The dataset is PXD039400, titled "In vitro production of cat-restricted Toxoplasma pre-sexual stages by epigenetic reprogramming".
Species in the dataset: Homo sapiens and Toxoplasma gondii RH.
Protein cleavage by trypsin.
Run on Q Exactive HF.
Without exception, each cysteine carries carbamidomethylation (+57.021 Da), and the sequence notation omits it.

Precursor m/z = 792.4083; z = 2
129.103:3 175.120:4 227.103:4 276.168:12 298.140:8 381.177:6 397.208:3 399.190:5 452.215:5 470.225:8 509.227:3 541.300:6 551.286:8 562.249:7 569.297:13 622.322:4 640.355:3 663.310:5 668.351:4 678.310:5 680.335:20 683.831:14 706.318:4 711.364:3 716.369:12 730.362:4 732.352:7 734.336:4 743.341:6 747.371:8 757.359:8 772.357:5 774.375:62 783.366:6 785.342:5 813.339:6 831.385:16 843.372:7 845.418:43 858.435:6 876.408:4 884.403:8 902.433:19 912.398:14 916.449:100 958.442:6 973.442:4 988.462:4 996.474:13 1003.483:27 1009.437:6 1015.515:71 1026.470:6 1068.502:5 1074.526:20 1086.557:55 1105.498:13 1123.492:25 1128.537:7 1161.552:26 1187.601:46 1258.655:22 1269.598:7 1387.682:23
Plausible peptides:
  VPEATAVAAPSAGADTR (confident)
Molecular formula: C66H110N20O25; Calculated monoisotopic mass: 1582.7951 Da; Explained intensity: 56%
What each peak is: 175.12: y1+ | 227.10: int. PE | 276.17: y2+ | 298.14: int. PEA | 397.21: b4+ | 399.19: int. PEAT | 470.23: int. PEATA | 541.30: a6+ | 551.29: b6-H2O+ | 569.30: b6+ | 757.36: y8-NH3+ | 774.38: y8+ | 845.42: y9+ | 916.45: y10+ | 1015.52: y11+ | 1086.56: y12+ | 1187.60: y13+ | 1258.66: y14+ | 1387.68: y15+